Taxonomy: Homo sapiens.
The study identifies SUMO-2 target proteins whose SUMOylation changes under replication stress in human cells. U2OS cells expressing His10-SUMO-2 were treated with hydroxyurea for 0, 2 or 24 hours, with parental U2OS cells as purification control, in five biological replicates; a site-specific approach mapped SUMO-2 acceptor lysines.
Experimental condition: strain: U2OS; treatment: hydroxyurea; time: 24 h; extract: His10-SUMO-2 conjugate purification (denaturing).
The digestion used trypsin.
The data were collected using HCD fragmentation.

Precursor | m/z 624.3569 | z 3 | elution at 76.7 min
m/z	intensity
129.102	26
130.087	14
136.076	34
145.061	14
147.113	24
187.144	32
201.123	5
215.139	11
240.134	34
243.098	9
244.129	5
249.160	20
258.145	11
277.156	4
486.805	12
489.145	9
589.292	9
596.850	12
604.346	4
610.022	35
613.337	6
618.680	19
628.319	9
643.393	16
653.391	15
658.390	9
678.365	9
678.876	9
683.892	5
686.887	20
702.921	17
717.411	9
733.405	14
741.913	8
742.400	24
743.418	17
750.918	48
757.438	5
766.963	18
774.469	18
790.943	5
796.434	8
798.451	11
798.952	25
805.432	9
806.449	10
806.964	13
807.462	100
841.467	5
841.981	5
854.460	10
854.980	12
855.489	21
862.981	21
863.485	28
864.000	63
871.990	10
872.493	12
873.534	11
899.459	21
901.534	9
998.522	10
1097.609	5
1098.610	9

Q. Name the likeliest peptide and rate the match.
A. [Carbamyl]-TLIQERDVVIRLMNK
Probability: 99%
Other candidates: -

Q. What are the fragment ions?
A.
m/z 807.462: y13++
m/z 864.000: y14++
m/z 750.918: y12++
m/z 240.134: b2-H2O
m/z 863.485: b14++ isotope
m/z 129.102: y1-H2O
m/z 798.952: y13-NH3++
m/z 742.400: y12-NH3++
m/z 147.113: y1
m/z 899.459: b7
m/z 862.981: b14++
m/z 855.489: y14-NH3++
m/z 686.887: y11++
m/z 618.680: p-NH3+++
m/z 774.469: y6
m/z 130.087: y1-NH3
m/z 145.061: b1
m/z 486.805: y8++
m/z 258.145: b2
m/z 798.451: y13-H2O++
m/z 873.534: y7
m/z 998.522: b8
m/z 854.460: b14-NH3++
m/z 678.365: y11-NH3++
m/z 628.319: b5
m/z 741.913: y12-H2O++
m/z 757.438: y6-NH3
m/z 1097.609: b9
m/z 683.892: b11++
m/z 244.129: y2-NH3

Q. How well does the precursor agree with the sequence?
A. The mass error is +1.6 ppm, as the calculated m/z is 624.3559.